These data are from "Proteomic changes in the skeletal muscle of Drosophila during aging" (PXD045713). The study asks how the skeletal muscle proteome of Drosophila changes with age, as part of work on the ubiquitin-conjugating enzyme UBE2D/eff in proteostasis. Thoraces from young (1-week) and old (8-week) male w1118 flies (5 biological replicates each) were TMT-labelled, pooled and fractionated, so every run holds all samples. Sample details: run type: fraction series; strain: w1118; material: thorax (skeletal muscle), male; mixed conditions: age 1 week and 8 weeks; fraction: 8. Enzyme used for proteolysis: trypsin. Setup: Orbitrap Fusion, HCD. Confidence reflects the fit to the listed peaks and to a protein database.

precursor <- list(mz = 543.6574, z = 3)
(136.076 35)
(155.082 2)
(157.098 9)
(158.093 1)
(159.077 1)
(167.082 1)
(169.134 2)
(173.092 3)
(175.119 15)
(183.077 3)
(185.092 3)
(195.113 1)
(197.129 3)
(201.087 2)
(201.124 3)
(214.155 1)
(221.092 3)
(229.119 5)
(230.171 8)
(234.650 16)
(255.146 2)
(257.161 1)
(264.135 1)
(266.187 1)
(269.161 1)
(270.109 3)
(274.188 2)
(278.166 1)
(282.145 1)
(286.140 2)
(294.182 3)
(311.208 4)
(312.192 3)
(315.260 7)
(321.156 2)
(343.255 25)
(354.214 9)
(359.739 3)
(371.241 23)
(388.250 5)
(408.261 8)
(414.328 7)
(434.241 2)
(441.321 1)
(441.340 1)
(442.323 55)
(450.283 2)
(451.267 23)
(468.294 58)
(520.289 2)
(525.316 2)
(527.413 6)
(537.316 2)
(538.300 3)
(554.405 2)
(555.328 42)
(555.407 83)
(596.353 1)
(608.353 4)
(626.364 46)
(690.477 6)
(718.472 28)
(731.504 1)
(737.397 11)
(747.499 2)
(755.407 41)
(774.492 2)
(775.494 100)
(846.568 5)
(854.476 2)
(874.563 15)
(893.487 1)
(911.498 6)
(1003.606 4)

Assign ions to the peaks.
175.119 = y1, 274.188 = y2, 371.241 = y3, 468.294 = y4, 234.650 = y4++, 555.328 = y5, 278.166 = y5++, 626.364 = y6, 755.407 = y7, 854.476 = y8, 911.498 = y9, 343.255 = b1, 442.323 = b2, 555.407 = b3, 718.472 = b4, 775.494 = b5, 874.563 = b6, 1003.606 = b7, 158.093 = y1-NH3, 257.161 = y2-NH3, 354.214 = y3-NH3, 450.283 = y4-H2O, 451.267 = y4-NH3, 537.316 = y5-H2O, 538.300 = y5-NH3, 269.161 = y5-H2O++, 608.353 = y6-H2O, 737.397 = y7-H2O, 893.487 = y9-H2O, 315.260 = a1, 414.328 = a2, 527.413 = a3, 690.477 = a4, 747.499 = a5, 846.568 = a6, 157.098 = internal GV, 159.077 = internal AS, 167.082 = internal SP-H2O, 169.134 = internal PV-CO, 173.092 = internal EA-CO, 183.077 = internal EA-H2O, 185.092 = internal SP, 195.113 = internal PP, 197.129 = internal PV, 201.087 = internal EA, 201.124 = internal VE-CO, 221.092 = internal YG, 229.119 = internal VE, 264.135 = internal SPP-H2O, 282.145 = internal SPP, 286.140 = internal GVE, 294.182 = internal PPV, 136.076 = immonium Y, 230.171 = whole tag

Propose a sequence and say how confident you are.
(tmt)-LVLYGVEASPPVR (high, 99%)

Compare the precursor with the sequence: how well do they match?
+0.2 ppm, based on a calculated m/z of 543.6573.

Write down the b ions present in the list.
b1, b2, b3, b4, b5, b6 and b7.